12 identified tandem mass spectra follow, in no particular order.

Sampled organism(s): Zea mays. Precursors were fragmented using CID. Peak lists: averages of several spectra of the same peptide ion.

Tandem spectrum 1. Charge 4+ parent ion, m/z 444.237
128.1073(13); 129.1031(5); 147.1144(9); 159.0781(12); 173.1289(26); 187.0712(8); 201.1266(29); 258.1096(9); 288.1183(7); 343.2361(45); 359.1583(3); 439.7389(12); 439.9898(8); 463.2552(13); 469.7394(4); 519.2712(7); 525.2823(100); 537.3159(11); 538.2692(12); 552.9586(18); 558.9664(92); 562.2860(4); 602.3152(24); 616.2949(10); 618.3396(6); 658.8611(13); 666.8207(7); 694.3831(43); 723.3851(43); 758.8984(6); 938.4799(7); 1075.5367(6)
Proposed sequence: VTGEAIKHSQGEGHPVK (prob. 0.99)
Calculated mass: 1772.9169 Da
Assigned peaks: y15+++ at 525.2823 | y16+++ at 558.9664 | y3 at 343.2361 | y13++ at 694.3831 | y7 at 723.3851 | b2 at 201.1266 | a2 at 173.1289 | y11++ at 602.3152 | y13+++ at 463.2552 | y12++ at 658.8611 | int(TG) at 159.0781 | y10++ at 538.2692 | precursor-H2O++++ at 439.7389 | y5 at 537.3159 | y1 at 147.1144 | int(GEA) at 258.1096 | int(GE) at 187.0712 | precursor-NH3++++ at 439.9898 | int(TGE) at 288.1183 | y9 at 938.4799 | y10 at 1075.5367 | y14++ at 758.8984 | y1-H2O at 129.1031 | y9++ at 469.7394 | int(TGEA) at 359.1583

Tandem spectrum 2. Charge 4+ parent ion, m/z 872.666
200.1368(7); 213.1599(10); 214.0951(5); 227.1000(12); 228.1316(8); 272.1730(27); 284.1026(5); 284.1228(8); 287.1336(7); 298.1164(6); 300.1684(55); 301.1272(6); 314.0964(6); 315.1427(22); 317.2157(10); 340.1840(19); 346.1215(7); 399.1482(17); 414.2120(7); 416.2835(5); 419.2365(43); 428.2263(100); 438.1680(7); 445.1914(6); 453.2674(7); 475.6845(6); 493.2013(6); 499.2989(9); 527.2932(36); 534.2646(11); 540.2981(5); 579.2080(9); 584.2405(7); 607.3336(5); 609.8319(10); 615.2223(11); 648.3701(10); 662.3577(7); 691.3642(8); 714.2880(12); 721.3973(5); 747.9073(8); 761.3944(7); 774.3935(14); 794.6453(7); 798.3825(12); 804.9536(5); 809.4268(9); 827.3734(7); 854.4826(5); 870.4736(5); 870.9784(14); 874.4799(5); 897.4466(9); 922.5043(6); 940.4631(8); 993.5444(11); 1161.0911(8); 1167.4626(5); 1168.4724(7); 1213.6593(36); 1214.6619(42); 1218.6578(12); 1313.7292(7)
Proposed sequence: WNYDGSSTGQAPGEDSEVILYPQAIFKDPFR (prob. 0.90)
Calculated mass: 3486.6368 Da
Assigned peaks: y3 at 419.2365 | int(PGED) at 399.1482 | y20+++ at 774.3935 | y10 at 1218.6578 | int(PGEDSE) at 615.2223 | y4 at 534.2646 | y8 at 993.5444 | y10++ at 609.8319 | b4 at 579.2080 | y6 at 809.4268 | y20++ at 1161.0911 | int(PGE) at 284.1228 | y11++ at 691.3642 | y12++ at 747.9073 | b11 isotope at 1168.4724 | int(TGQ) at 287.1336 | y5 at 662.3577 | y7 at 922.5043 | b2 at 301.1272 | b2-NH3 at 284.1026 | b11 at 1167.4626

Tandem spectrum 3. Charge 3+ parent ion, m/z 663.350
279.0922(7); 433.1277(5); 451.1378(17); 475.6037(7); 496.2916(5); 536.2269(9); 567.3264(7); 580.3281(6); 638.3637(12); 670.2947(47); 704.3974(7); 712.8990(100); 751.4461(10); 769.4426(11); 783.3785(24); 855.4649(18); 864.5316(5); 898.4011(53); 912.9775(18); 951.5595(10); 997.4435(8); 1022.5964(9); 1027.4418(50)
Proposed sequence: YDGDLPPAHASLLAAHLAR (prob. 0.99)
Calculated mass: 1987.0276 Da
Assigned peaks: y14++ at 712.8990 | y17++ at 855.4649 | y18++ at 912.9775 | b4 at 451.1378 | y6 at 638.3637 | y15++ at 769.4426 | y9 at 951.5595 | y7 at 751.4461 | y10 at 1022.5964 | b2 at 279.0922 | y5 at 567.3264 | y11++ at 580.3281 | y4 at 496.2916 | b4-H2O at 433.1277 | y8 at 864.5316

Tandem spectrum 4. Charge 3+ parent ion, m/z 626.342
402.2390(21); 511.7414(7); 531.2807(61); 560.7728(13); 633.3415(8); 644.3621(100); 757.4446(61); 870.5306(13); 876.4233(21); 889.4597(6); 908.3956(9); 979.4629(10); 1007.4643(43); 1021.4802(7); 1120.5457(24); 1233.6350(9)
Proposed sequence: VPWHIEGGMLLLELNR (prob. 0.99)
Calculated mass: 1876.0029 Da
Assigned peaks: y5 at 644.3621 | y6 at 757.4446 | y4 at 531.2807 | b9 at 1007.4643 | b10 at 1120.5457 | y3 at 402.2390 | b8 at 876.4233 | b10++ at 560.7728 | y7 at 870.5306 | a9 at 979.4629 | b11 at 1233.6350 | b5 at 633.3415 | y15++ at 889.4597

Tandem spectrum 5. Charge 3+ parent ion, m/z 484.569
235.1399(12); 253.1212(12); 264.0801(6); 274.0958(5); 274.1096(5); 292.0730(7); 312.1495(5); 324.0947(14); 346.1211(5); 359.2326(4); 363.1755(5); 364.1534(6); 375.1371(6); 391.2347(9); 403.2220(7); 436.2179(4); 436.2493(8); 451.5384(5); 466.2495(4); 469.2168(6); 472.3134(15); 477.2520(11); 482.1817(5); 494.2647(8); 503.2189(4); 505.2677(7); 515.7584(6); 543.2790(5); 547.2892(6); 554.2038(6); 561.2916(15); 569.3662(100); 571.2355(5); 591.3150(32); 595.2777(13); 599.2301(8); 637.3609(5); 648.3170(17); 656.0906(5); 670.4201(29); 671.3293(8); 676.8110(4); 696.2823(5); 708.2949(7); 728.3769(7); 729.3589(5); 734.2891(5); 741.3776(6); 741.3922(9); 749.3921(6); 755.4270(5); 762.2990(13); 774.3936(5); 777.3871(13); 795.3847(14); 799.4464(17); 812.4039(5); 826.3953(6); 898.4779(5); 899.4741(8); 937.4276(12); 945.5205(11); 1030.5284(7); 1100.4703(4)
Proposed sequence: VYC(+57.02)MVAHPLQPH (prob. 0.99)
Calculated mass: 1450.6850 Da
Assigned peaks: y5 at 591.3150 | y10++ at 595.2777 | y2 at 253.1212 | a2 at 235.1399 | int(PLQP) at 436.2493 | y4 at 494.2647 | y6 at 728.3769 | b4 at 554.2038 | y3-NH3 at 364.1534 | y8 at 898.4779 | y11+++ at 451.5384 | y3-H2O at 363.1755 | y11++ at 676.8110

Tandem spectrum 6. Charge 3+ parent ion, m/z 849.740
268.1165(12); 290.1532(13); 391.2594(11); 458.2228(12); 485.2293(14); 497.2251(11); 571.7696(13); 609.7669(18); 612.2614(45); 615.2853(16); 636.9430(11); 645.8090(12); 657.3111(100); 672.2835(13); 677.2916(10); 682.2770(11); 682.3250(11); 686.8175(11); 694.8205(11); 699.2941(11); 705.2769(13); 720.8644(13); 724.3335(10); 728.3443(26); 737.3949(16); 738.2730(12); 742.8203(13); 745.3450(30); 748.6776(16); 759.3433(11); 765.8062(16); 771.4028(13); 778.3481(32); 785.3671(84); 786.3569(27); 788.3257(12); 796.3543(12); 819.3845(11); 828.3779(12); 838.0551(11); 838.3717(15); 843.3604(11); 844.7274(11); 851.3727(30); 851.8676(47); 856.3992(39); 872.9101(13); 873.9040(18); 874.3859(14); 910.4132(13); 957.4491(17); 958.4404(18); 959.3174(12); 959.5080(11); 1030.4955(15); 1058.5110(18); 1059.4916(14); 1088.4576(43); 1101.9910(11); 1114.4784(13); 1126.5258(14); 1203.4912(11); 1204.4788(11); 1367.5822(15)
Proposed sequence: VVSPETSSTAATDAATTTAGAPPDNSK (prob. 0.90)
Calculated mass: 2546.1984 Da
Assigned peaks: y6 at 657.3111 | y8 at 785.3671 | y9 at 856.3992 | y17-NH3++ at 786.3569 | y7 at 728.3443 | y11 at 1058.5110 | y10 isotope at 958.4404 | y10 at 957.4491 | b11 at 1030.4955 | y12-NH3++ at 571.7696 | b7-H2O at 682.3250 | y16++ at 759.3433

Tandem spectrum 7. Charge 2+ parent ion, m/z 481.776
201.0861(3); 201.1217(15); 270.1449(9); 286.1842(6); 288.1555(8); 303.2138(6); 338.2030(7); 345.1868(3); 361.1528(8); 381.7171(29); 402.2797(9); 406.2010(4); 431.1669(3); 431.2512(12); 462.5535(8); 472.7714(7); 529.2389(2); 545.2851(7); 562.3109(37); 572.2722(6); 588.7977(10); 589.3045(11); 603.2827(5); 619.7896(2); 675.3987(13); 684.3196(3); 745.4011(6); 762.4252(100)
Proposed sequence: TVSLC(+57.02)VKR (prob. 0.99)
Calculated mass: 961.5379 Da
Assigned peaks: y6 at 762.4252 | y4 at 562.3109 | y6++ at 381.7171 | b2 at 201.1217 | y5 at 675.3987 | y7++ at 431.2512 | y3 at 402.2797 | b3-H2O at 270.1449 | int(SLC(+57.02)) at 361.1528 | b3 at 288.1555 | y4-NH3 at 545.2851 | y5++ at 338.2030 | precursor-H2O++ at 472.7714 | y6-NH3 at 745.4011 | y2-NH3 at 286.1842 | y2 at 303.2138

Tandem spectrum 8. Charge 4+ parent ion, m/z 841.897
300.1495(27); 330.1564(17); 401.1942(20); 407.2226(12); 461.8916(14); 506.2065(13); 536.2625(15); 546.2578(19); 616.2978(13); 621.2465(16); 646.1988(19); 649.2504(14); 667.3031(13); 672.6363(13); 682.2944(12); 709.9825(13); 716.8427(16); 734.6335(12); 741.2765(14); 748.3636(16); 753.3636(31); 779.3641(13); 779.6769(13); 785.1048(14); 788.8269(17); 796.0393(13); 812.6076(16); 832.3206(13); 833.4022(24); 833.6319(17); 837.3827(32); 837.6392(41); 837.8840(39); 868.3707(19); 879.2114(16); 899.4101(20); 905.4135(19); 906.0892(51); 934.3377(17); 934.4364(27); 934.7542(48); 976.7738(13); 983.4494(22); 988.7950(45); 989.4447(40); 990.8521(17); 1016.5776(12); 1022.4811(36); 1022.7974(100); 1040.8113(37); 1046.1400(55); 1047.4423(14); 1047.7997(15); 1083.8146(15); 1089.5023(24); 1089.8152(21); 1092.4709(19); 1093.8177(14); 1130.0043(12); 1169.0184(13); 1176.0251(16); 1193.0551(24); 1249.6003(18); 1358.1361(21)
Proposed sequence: VEATYSTDIQLENEEVDKKEEDQHANTTK (prob. 0.90)
Calculated mass: 3363.5590 Da
Assigned peaks: y27+++ at 1046.1400 | y25+++ at 988.7950 | precursor-NH3++++ at 837.6392 | precursor-NH3++++ isotope at 837.8840 | y26+++ at 1022.4811 | precursor-H2O++++ at 837.3827 | b3 at 300.1495 | y24+++ at 934.4364 | y20++ at 1193.0551 | y21+++ at 833.4022 | b4 at 401.1942 | b5-H2O at 546.2578 | y23+++ at 905.4135 | y21++ at 1249.6003

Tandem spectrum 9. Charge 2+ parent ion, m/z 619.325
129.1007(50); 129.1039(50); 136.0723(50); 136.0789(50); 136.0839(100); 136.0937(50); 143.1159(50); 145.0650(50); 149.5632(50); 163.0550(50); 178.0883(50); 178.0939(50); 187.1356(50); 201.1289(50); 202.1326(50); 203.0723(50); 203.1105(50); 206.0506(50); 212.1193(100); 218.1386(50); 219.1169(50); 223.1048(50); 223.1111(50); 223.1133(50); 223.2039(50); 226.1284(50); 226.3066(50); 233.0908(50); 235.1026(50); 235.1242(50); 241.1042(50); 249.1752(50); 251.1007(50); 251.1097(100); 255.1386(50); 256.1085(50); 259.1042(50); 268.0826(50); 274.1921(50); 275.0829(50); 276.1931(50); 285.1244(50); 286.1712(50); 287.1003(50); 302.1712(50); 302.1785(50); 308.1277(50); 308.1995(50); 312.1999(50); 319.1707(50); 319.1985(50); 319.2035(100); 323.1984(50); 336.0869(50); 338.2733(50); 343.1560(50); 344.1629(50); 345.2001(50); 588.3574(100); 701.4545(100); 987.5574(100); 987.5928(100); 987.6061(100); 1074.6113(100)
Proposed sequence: YSGNDILGVTAK (prob. 0.99)
Calculated mass: 1236.6350 Da
Assigned peaks: y6 at 588.3574 | y7 at 701.4545 | y10 at 987.5574 | y11 at 1074.6113 | y1-H2O at 129.1039 | a1 at 136.0789 | y2-NH3 at 201.1289 | a2 at 223.1048 | b2-H2O at 233.0908 | b2 at 251.1007 | int(SGN) at 259.1042 | y6-NH3++ at 286.1712 | int(GND) at 287.1003 | y3-NH3 at 302.1712 | b3 at 308.1277 | y3 at 319.1985

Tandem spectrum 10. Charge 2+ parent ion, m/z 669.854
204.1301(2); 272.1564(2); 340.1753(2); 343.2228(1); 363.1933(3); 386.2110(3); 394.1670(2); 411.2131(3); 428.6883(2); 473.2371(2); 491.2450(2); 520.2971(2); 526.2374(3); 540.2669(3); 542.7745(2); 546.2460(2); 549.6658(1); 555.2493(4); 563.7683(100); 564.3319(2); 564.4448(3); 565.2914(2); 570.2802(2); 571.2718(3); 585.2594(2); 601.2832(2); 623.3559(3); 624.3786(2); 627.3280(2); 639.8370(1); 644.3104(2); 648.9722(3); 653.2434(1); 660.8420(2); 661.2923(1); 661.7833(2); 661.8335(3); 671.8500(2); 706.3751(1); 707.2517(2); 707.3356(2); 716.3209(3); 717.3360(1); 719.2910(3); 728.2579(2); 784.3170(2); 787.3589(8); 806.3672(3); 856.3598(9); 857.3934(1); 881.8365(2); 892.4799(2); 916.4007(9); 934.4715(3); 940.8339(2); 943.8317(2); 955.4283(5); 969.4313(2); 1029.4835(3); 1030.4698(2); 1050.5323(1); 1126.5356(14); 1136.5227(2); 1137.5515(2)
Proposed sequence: VIPLEADQSPNR (prob. 0.99)
Calculated mass: 1337.6939 Da
Assigned peaks: y10++ at 563.7683 | y10 at 1126.5356 | y8 at 916.4007 | y7 at 787.3589 | y10-NH3++ at 555.2493 | int(PLEAD) at 526.2374 | y6 at 716.3209 | y3 at 386.2110 | int(PLEA) at 411.2131 | y9 at 1029.4835 | y4 at 473.2371 | precursor-H2O++ at 660.8420 | y9 isotope at 1030.4698 | y6 isotope at 717.3360 | b10 at 1050.5323

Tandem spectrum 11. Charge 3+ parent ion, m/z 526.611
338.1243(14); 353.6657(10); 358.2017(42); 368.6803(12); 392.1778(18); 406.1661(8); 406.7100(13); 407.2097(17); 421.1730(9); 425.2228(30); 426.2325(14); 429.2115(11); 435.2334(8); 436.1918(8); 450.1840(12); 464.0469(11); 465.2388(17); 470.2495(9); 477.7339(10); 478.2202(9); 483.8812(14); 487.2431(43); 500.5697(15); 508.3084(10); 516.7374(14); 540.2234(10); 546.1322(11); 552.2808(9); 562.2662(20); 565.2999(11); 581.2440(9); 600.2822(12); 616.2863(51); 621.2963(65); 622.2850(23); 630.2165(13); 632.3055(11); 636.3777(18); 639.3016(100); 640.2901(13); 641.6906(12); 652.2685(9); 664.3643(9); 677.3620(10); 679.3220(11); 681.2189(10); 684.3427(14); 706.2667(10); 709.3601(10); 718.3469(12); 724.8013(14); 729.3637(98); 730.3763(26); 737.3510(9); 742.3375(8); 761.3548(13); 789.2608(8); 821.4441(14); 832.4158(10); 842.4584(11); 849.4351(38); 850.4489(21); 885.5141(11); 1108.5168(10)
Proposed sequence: VDHLSSPLLEEPNK (prob. 0.99)
Calculated mass: 1576.8097 Da
Assigned peaks: b6 at 639.3016 | y6 at 729.3637 | b6-H2O at 621.2963 | y5 at 616.2863 | y4 at 487.2431 | y3 at 358.2017 | b8 at 849.4351 | b8++ at 425.2228 | y6 isotope at 730.3763 | b8 isotope at 850.4489 | b4 at 465.2388 | a8 at 821.4441 | b7-H2O at 718.3469 | b7++ at 368.6803 | y7 at 842.4584 | b5 at 552.2808 | y8++ at 470.2495

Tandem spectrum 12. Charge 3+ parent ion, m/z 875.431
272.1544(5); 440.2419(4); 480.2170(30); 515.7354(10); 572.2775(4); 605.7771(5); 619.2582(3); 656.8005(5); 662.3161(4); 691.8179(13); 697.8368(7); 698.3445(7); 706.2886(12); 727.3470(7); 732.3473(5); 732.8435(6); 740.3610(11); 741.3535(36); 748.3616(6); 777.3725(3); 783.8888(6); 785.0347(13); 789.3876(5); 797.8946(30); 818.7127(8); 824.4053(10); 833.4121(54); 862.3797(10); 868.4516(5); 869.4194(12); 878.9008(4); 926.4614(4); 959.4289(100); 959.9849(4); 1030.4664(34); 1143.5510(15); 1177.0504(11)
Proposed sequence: VATPANWKPGEC(+57.02)AVIAPGVSDEEAR (prob. 0.90)
Calculated mass: 2623.2701 Da
Protein match: 1-Cys peroxiredoxin PER1 (PER1, A2SZW8)
Assigned peaks: y9 at 959.4289 | b16++ at 833.4121 | b14++ at 741.3535 | y10 at 1030.4664 | y9++ at 480.2170 | b15++ at 797.8946 | y11 at 1143.5510 | y22+++ at 785.0347 | b13++ at 691.8179 | precursor-H2O+++ at 869.4194 | y6 at 706.2886 | b7 at 740.3610 | y22++ at 1177.0504 | y10++ at 515.7354 | y8 at 862.3797 | b16-H2O++ at 824.4053 | y23+++ at 818.7127 | b14-NH3++ at 732.8435 | b8 at 868.4516 | b14-H2O++ at 732.3473 | b3 at 272.1544 | b15-NH3++ at 789.3876 | y17++ at 878.9008 | b5 at 440.2419 | y11++ at 572.2775 | b19++ at 959.9849 | y5 at 619.2582